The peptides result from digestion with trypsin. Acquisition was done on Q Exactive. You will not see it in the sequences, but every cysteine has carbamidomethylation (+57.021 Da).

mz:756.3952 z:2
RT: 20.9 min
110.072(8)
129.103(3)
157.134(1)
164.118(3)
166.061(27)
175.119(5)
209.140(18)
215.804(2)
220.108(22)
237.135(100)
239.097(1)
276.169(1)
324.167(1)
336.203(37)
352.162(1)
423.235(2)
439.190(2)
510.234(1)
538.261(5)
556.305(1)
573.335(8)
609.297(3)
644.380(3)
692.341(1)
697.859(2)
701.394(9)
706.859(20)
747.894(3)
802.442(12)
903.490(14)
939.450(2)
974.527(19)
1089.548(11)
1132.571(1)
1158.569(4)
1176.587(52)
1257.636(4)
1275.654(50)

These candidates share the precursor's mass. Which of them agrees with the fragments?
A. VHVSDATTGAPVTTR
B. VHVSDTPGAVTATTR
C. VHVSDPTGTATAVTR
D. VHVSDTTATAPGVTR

Option A. Counting the matched b and y ions gives 17 for A, 11 for B, 11 for C and 12 for D.

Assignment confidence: 0.99
Fragment assignments:
imm(H) 110.072
y1 175.119
a2 209.140
b2 237.135
y2 276.169
int. HVS 324.167
b3 336.203
b4 423.235
int. HVSD 439.190
b5 538.261
y5-17 556.305
y5 573.335
b6 609.297
b7-18 692.341
y14-18^2+ 697.859
y7 701.394
y14^2+ 706.859
y8 802.442
y9 903.490
b10 939.450
y10 974.527
y11 1089.548
y12-18 1158.569
y12 1176.587
y13-18 1257.636
y13 1275.654